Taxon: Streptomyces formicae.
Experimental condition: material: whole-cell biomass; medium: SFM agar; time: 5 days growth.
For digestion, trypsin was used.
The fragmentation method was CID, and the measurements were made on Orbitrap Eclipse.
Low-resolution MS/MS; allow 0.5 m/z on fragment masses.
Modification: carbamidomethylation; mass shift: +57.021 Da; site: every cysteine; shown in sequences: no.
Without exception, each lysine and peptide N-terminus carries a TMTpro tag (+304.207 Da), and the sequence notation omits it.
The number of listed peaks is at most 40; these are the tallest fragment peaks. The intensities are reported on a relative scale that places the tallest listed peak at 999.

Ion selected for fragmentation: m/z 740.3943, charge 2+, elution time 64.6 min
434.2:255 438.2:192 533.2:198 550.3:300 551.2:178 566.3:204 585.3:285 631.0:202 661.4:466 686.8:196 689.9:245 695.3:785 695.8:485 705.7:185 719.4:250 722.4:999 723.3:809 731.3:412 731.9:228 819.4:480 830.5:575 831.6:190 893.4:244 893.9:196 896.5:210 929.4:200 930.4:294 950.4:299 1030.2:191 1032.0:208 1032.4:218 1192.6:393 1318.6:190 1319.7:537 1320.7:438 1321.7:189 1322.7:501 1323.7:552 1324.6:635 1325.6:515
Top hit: GLADCEIELR - fairly high
Molecular formula: C56[13C]7H107N15[15N]2O21S | Theoretical neutral mass: 1478.7724 Da | Cleavages seen: 3 of 9 | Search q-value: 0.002 | Species: Streptomyces formicae | Observed mass: 1478.774 Da | Order not fixed by the main ion series: G1-D4, C5-E6, I7-E8, L9-R10
Peak annotations:
b4: 661.4
precursor-H2O++: 731.3
y6: 819.4
b6: 950.4
b8: 1192.6